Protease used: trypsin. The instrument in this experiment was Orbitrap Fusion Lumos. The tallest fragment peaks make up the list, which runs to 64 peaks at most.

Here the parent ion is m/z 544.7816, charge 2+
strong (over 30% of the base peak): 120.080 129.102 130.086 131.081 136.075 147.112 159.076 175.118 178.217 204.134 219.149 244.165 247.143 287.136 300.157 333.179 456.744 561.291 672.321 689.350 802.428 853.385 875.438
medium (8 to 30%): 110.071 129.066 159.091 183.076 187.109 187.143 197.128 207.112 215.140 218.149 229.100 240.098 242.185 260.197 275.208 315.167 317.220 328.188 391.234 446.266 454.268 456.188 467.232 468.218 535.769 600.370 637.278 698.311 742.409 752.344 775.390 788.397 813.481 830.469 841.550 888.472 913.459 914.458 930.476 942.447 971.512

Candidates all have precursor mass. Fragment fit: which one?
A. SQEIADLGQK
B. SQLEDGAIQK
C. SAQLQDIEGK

Choice C, SAQLQDIEGK.

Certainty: almost certain
Labelled peaks: y1-H2O 129.102, y1-NH3 130.086, a2 131.081, y1 147.112, b2 159.076, y2-NH3 187.109, y2 204.134, b3 287.136, internal IEG 300.157, y3-H2O 315.167, y3 333.179, y4 446.266, y8-H2O^2 456.744, parent-H2O^2 535.769, y5 561.291, y6-NH3 672.321, y6 689.350, y7 802.428, y8-NH3 913.459, a9 914.458, y8 930.476, b9 942.447